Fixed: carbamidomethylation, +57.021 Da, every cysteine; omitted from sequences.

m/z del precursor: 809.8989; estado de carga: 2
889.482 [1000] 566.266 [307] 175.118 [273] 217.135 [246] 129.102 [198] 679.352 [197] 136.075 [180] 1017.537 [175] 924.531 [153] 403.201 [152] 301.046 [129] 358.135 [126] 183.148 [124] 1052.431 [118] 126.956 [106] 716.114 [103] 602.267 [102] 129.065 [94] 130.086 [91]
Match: MLNNEQPIIYGNGR
ID confidence: very likely, 90%
Could also be: -
Theoretical neutral mass: 1617.7933 Da
Precursor error: -6.2 ppm
Matched intensity: 71%
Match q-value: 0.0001
Source protein: Putative UDP-glucose 4-epimerase (NITMOv2_4165, A0A0K2GHX0)
Order not shown by the fragments: M1-E5, P7-I8, G11-G13
Matched peaks:
889.482 [1000](y8) 566.266 [307](y5) 175.118 [273](y1) 217.135 [246](a2) 129.102 [198](?) 679.352 [197](y6) 136.075 [180](Y immonium) 1017.537 [175](y9) 924.531 [153](?) 403.201 [152](y4) 301.046 [129](?) 358.135 [126](int(NNE)) 183.148 [124](?) 1052.431 [118](?) 126.956 [106](?) 716.114 [103](?) 602.267 [102](b5) 129.065 [94](?) 130.086 [91](?)

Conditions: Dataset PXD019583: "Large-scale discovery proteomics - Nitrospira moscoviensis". The sample was obtained from Nitrospira moscoviensis. Conditions of this sample: run type: fraction series; strain: M-1; genome: NZ_CP011801.1; material: cells; medium: NOB mineral salts medium with nitrite; setting: membrane bioreactor, steady state; extract: soluble protein fraction, high pH reversed-phase fractionated; fraction: high pH fraction 4. The proteins had been digested by trypsin. The instrument was Q Exactive.